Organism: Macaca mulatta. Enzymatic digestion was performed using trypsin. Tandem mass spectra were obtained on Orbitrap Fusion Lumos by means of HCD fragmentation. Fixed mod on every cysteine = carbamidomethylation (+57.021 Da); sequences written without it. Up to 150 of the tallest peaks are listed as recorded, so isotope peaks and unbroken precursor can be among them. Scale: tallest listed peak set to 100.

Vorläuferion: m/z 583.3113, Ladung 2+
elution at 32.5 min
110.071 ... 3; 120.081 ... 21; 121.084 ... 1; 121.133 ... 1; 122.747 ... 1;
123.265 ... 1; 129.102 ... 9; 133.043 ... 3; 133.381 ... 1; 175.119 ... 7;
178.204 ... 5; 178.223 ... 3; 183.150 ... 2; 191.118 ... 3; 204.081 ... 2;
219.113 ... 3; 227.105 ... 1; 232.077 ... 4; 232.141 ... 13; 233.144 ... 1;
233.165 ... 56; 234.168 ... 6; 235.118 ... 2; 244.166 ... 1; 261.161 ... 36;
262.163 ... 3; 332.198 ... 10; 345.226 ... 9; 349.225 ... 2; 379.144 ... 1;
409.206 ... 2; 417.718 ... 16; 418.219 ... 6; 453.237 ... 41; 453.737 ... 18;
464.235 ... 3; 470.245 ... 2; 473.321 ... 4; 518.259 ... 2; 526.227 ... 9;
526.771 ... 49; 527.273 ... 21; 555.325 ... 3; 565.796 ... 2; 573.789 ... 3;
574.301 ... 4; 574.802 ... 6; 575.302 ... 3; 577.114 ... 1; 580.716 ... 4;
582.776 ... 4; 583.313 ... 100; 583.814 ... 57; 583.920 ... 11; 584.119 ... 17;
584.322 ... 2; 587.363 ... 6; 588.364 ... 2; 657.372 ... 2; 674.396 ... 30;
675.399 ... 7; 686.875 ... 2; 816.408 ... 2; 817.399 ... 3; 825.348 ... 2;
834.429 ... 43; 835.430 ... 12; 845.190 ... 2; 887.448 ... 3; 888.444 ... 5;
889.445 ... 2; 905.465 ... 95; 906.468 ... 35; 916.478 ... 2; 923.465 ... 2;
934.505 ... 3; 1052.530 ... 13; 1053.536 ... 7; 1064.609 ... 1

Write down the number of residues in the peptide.
Residues: 10.

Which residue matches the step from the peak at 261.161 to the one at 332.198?
That is a gap of 71.037, so it matches alanine (A) (residue mass 71.037).

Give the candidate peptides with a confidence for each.
LFACSNKIGR, probability 0.99

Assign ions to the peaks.
- 120.081: imm(F)
- 121.084: imm(F) isotope
- 133.043: imm(C(cam))
- 175.119: y1
- 191.118: internal FA-28
- 204.081: internal AC-28
- 219.113: internal FA
- 232.077: internal AC
- 232.141: y2
- 233.144: y2 isotope
- 233.165: a2
- 234.168: a2 isotope
- 261.161: b2
- 262.163: b2 isotope
- 332.198: b3
- 345.226: y3
- 379.144: internal FAC
- 409.206: y7-17(2+)
- 417.718: y7(2+)
- 418.219: y7(2+) isotope
- 453.237: y8(2+)
- 453.737: y8(2+) isotope
- 473.321: y4
- 518.259: y9-17(2+)
- 526.771: y9(2+)
- 527.273: y9(2+) isotope
- 574.802: prec-17(2+)
- 575.302: prec-17(2+) isotope
- 583.313: prec(2+)
- 583.814: prec(2+) isotope
- 587.363: y5
- 588.364: y5 isotope
- 657.372: y6-17
- 674.396: y6
- 675.399: y6 isotope
- 817.399: y7-17
- 834.429: y7
- 835.430: y7 isotope
- 887.448: y8-18
- 888.444: y8-17
- 889.445: y8-17 isotope
- 905.465: y8
- 906.468: y8 isotope
- 916.478: b8-18
- 1052.530: y9
- 1053.536: y9 isotope

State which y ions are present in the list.
y1, y2, y3, y4, y5, y6, y7, y8 and y9.

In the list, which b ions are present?
b2 and b3.